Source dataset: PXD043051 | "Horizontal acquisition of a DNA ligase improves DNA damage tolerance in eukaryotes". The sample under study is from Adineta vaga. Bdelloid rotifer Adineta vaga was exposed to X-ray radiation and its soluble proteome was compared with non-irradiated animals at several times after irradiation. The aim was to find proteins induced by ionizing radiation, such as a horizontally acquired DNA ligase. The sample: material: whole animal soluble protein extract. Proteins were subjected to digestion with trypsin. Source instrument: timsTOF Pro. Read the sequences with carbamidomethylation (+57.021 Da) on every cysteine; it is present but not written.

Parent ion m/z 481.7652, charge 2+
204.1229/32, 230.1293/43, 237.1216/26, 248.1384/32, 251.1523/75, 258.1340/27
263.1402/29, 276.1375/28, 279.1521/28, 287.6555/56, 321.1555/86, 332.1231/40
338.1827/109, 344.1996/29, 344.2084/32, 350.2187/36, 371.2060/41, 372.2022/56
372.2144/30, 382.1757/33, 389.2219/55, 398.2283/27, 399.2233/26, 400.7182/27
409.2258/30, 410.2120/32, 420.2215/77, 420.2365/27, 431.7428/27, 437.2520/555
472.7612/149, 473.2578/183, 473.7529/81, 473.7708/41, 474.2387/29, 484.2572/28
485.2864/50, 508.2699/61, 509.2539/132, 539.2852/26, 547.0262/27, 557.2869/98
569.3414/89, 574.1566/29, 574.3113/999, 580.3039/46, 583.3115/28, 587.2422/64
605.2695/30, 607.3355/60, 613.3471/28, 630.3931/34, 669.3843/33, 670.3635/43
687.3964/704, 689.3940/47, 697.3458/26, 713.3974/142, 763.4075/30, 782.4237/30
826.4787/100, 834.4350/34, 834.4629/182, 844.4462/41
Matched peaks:
| m/z | ion |
|---|---|
| 338.1827 | y2 |
| 437.2520 | y3 |
| 574.3113 | y4 |
| 287.6555 | y4(2+) |
| 687.3964 | y5 |
| 344.1996 | y5(2+) |
| 834.4629 | y6 |
| 276.1375 | b2 |
| 389.2219 | b3 |
| 321.1555 | y2-NH3 |
| 420.2215 | y3-NH3 |
| 557.2869 | y4-NH3 |
| 670.3635 | y5-NH3 |
| 409.2258 | y6-NH3(2+) |
| 371.2060 | b3-H2O |
| 508.2699 | b4-H2O |
| 509.2539 | b4-NH3 |
| 607.3355 | b5-H2O |
| 248.1384 | a2 |
| 472.7612 | p-H2O(2+) |
| 473.2578 | p-NH3(2+) |
| 251.1523 | internal-LH |
| 263.1402 | internal-VY |
| 350.2187 | internal-LHV |
Best hit: QFLHVYR (probable)
Chemical formula: C46H67N13O10
Precursor mass error: +2.6 ppm
Bond coverage: 5 of 6
Observed mass: 961.516 Da